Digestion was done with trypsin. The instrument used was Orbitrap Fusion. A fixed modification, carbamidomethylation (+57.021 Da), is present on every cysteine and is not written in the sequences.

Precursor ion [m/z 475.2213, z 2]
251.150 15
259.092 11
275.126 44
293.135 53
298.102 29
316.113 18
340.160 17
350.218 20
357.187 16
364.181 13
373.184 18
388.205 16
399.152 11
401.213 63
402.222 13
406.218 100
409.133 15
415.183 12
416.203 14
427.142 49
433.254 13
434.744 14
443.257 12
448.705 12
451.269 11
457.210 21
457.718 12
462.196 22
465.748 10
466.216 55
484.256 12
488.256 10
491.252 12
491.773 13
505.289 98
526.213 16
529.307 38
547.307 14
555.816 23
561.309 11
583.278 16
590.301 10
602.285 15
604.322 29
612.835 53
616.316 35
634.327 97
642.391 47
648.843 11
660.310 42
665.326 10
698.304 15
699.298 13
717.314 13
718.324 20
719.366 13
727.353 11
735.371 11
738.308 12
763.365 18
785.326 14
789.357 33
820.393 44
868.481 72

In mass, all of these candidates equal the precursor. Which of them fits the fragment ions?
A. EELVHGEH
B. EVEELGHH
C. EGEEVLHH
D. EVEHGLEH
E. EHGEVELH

EGEEVLHH, listed as C. Ion matches (b and y): 3 for A, 2 for B, 7 for C, 2 for D and 1 for E.

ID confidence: near certain, 99%
Fragment assignments: y2-H2O at 275.126 | y2 at 293.135 | b3-H2O at 298.102 | b3 at 316.113 | internal VLH at 350.218 | y6-H2O²⁺ at 373.184 | y3-H2O at 388.205 | y3 at 406.218 | internal GEEV at 415.183 | b4-H2O at 427.142 | prec-H2O²⁺ at 466.216 | y4 at 505.289 | b5-H2O at 526.213 | y5-H2O at 616.316 | y5 at 634.327 | y6 at 763.365 | y7 at 820.393